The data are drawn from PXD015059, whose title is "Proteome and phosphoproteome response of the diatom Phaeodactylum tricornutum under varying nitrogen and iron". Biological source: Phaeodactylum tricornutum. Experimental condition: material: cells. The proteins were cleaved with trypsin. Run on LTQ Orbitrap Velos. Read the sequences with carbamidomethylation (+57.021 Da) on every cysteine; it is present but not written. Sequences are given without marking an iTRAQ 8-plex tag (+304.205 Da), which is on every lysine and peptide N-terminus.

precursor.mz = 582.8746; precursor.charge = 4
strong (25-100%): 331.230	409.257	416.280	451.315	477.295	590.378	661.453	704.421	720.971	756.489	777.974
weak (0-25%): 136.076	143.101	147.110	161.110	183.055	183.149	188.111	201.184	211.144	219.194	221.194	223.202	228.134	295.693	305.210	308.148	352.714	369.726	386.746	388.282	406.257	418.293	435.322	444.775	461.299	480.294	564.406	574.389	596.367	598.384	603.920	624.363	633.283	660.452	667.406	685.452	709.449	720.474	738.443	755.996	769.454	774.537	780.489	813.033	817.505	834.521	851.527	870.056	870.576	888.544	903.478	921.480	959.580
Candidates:
1. TALNLAAYKLPIK (almost certain)
Formula: C88[13C]21H186N25[15N]3O26 | Monoisotopic mass: 2327.4709 Da | Matched intensity: 70% | Bonds covered: 12 of 12 | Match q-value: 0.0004 | Protein match: Large ribosomal subunit protein uL16c (rpl16, A0T0I6) | Residues: 116-128 | Protein's organism: Phaeodactylum tricornutum | Neutral mass: 2327.469 Da
Ions assigned:
Y immonium 136.076
internal-LP-CO 183.149
internal-LP 211.144
internal-LN 228.134
intact tag 305.210
y_3²⁺ 331.230
b_1 406.257
y_1 451.315
b_2 477.295
y_2 564.406
b_3 590.378
internal-YK 596.367
y_5²⁺ 603.920
y_3 661.453
internal-AYK 667.406
y_6²⁺ 685.452
b_4 704.421
internal-YKL 709.449
y_7²⁺ 720.971
internal-AAYK 738.443
y_8²⁺ 756.489
b_9-NH3²⁺ 769.454
y_4 774.537
b_9²⁺ 777.974
internal-AYKL 780.489
y_9²⁺ 813.033
b_5 817.505
b_10²⁺ 834.521
y_10²⁺ 870.056
b_6 888.544
b_7 959.580